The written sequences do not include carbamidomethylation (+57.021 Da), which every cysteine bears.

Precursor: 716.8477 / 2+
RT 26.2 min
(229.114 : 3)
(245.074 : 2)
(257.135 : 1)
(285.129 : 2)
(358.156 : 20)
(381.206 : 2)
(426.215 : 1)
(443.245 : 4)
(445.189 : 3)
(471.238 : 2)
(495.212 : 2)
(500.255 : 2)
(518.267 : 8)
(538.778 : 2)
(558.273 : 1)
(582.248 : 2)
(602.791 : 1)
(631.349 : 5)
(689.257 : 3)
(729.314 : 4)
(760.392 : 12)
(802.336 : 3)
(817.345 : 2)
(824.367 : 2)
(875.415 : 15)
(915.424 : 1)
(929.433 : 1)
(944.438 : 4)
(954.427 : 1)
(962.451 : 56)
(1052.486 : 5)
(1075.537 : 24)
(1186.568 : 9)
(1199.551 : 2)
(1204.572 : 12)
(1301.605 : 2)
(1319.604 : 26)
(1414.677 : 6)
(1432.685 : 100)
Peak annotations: 229.114 b2; 245.074 internal DE; 358.156 b3; 381.206 y3; 443.245 a4; 445.189 internal DEIS; 471.238 b4; 495.212 internal DEIH; 500.255 y4-H2O; 518.267 y4; 558.273 b5; 602.791 y10²⁺; 631.349 y5; 760.392 y6; 802.336 b7; 875.415 y7; 915.424 b8; 944.438 y8-H2O; 962.451 y8; 1052.486 b9; 1075.537 y9; 1186.568 y10-H2O; 1199.551 b10; 1204.572 y10; 1301.605 y11-H2O; 1319.604 y11; 1432.685 parent
Top hit: LDEISDEIHFSK (99%)
Modified residues: none | Chemical formula: C63H97N15O23 | Theoretical neutral mass: 1431.6882 Da | Bonds covered: 10 of 11 | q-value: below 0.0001 | Order not fixed by the main ion series: S11-K12

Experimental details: The sample analysed here came from Periconia digitata. Conditions of this sample: strain: Y3 (CNCM I-4278); material: mycelium. Enzyme used for proteolysis: trypsin. For these measurements the instrument was timsTOF Pro.